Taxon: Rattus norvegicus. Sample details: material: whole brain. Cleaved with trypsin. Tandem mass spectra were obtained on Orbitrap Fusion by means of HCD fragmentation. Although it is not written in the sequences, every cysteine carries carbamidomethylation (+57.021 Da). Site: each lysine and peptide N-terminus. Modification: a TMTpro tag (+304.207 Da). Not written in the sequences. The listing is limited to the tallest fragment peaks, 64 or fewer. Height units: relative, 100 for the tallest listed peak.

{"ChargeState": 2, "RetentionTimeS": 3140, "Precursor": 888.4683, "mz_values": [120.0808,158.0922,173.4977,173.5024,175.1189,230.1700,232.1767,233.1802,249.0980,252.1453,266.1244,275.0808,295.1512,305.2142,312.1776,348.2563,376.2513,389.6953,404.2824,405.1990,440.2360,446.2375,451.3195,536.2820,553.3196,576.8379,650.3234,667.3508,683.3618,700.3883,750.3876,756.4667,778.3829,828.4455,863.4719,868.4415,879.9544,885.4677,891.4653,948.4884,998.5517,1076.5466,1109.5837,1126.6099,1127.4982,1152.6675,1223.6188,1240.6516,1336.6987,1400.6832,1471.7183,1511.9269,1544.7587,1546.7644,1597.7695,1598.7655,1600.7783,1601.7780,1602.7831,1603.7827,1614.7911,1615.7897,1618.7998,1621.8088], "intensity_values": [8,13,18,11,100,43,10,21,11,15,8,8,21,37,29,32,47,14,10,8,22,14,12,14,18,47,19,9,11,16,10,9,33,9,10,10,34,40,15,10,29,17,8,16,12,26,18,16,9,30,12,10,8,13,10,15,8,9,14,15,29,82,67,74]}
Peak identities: 175.1189 y(1), 376.2513 b(1), 885.4677 y(7), 305.2142 tag ion, 879.9544 precursor-NH3^2+, 778.3829 b(4), 348.2563 a(1), 1400.6832 y(11), 312.1776 y(2), 998.5517 y(8), 440.2360 y(3), 295.1512 y(2)-NH3, 650.3234 b(3), 1223.6188 b(8), 553.3196 y(4), 1076.5466 b(7), 700.3883 y(5), 1126.6099 y(9), 1240.6516 y(10), 891.4653 b(5), 536.2820 b(2), 446.2375 LGQF internal, 158.0922 y(1)-NH3, 683.3618 y(5)-NH3, 750.3876 a(4), 868.4415 y(7)-NH3, 948.4884 b(6), 863.4719 a(5), 828.4455 y(6), 1336.6987 b(9), 1109.5837 y(9)-NH3, 120.0808 Imm-F, 275.0808 CN internal, 266.1244 QH internal
Rank 1: ACNQLGQFLQHR [0.99]
Mods: only the fixed ones | Monoisotopic mass: 1774.9222 Da | Mass error: -0.1 ppm | Explained intensity: 53% | Bond coverage: 11 of 11